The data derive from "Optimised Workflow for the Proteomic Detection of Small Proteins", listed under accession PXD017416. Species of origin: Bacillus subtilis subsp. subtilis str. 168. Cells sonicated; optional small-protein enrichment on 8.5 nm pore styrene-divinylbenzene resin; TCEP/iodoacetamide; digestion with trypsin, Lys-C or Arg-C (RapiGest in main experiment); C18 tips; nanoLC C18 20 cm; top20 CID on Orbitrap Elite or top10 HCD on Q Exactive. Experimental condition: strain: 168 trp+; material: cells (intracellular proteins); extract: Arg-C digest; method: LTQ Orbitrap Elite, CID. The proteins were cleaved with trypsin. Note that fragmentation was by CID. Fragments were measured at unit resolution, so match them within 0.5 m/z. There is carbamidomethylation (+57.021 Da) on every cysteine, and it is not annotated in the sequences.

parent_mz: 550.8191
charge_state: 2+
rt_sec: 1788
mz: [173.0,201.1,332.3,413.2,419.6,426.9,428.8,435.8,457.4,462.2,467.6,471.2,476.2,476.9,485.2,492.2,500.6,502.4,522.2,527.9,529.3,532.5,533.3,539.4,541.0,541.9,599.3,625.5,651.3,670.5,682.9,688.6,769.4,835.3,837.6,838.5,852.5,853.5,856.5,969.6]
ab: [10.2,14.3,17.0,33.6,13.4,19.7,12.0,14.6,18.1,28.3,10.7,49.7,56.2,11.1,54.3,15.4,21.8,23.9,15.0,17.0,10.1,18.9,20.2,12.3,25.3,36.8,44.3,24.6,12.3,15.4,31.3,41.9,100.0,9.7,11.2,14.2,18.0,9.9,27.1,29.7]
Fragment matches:
- y3 +SIL, 332.3
- y5 +AV, 502.4
- y7 +GE, 688.6
- b4, 413.2
- b6 +GE, 599.3
- b7 +A, 670.5
- b8 +V, 769.4
- b9 +S, 856.5
- b9++, 428.8
- b10 +I, 969.6
- b9-H2O, 838.5
- precursor-H2O++, 541.9
Matches:
- GKQVGEAVSIL - confident, 99%
Modifications: none | Precursor error: -0.1 ppm | Matched intensity: 41% | Bond coverage: 6 of 10 | Protein: Large ribosomal subunit protein uL22 (rplV, P42060) | Protein's organism: Bacillus subtilis | Observed mass: 1099.624 Da